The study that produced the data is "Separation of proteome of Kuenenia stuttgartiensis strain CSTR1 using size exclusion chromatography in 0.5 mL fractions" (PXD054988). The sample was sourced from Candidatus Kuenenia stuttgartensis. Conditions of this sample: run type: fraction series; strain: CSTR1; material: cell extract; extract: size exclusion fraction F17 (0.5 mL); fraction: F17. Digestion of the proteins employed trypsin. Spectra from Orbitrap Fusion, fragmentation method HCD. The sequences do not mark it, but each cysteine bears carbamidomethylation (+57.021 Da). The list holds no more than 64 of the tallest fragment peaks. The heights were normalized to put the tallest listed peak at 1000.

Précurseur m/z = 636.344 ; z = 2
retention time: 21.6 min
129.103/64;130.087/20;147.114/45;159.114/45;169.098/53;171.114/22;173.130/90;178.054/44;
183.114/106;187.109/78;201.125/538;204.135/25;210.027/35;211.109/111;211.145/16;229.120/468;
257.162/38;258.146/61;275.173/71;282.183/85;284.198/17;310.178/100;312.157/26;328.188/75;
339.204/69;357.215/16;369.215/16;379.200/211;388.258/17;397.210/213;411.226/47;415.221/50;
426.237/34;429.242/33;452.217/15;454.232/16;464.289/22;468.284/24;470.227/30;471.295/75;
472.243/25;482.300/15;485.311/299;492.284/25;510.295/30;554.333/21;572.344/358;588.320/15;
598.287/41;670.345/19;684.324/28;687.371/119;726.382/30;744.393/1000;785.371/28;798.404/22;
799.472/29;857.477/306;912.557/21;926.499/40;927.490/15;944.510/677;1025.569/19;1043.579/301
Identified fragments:
129.103: y1-H2O
130.087: y1-NH3
147.114: y1
159.114: int(VS-CO)
169.098: int(VS-H2O)
171.114: int(IG)
187.109: int(VS)
201.125: a2
211.109: b2-H2O
211.145: int(PL)
229.120: b2
257.162: y2-H2O
258.146: y2-NH3
275.173: y2
310.178: b3-H2O
328.188: b3
339.204: int(PLQ)
357.215: int(VSIG)
388.258: y3
397.210: b4-H2O
415.221: b4
426.237: int(SPLQ)
429.242: y8++
468.284: y4-NH3
485.311: y4
510.295: b5-H2O
554.333: y5-H2O
572.344: y5
670.345: y6-NH3
687.371: y6
726.382: y7-H2O
744.393: y7
857.477: y8
926.499: y9-H2O
927.490: y9-NH3
944.510: y9
1025.569: y10-H2O
1043.579: y10
Candidate peptides: {"EVVSIGDSPLQK": "99%"}
Modifications: none; Chemical formula: C55H94N14O20; Calculated monoisotopic mass: 1270.6769 Da; Bonds covered: 10 of 11; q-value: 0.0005; Organism: Kuenenia stuttgartiensis; Residues the ladder does not order: E1-V2
Likely interfering peptide: DDKLTNIPGIGK (2+, m/z 635.85): y2 204.135, y5 471.295, b4 472.243, y8 799.472, y9 912.557